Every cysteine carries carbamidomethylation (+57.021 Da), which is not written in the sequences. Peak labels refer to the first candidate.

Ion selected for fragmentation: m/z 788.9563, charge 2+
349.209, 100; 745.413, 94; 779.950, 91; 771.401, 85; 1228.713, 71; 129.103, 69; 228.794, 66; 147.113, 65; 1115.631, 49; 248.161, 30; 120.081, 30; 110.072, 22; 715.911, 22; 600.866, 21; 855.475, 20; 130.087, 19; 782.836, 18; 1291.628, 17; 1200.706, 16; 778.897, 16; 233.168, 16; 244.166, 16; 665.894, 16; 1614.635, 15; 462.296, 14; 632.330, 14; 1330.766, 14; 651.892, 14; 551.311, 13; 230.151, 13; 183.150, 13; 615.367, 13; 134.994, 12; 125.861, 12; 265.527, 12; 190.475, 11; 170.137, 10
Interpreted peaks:
- 147.113: y1 +K
- 248.161: y2 +T
- 349.209: y3 +T
- 462.296: y4 +I
- 855.475: b8
- 1115.631: b10 +LF
- 1228.713: b11 +I
- 715.911: b13 2+ +TT
- 129.103: y1-H2O
- 130.087: y1-NH3
- 230.151: y2-H2O
- 779.950: parent-H2O 2+
- 120.081: imm F
Peptide call: AGVVKREDLFITTK (probable, 90%)
Theoretical neutral mass: 1575.8984 Da
Precursor mass error: -0.3 ppm
Explained intensity: 52%
Bonds covered: 5 of 13
Species: Mus musculus
Neutral mass: 1575.898 Da

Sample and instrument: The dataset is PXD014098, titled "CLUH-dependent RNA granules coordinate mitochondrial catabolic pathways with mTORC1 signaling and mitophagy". Taxon: Mus musculus. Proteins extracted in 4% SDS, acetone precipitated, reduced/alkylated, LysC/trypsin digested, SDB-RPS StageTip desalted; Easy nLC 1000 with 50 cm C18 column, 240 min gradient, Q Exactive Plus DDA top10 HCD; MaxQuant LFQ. Sample details: material: primary hepatocytes; genotype: liver-specific Cluh knockout. The protease used was trypsin. The method of fragmentation was HCD.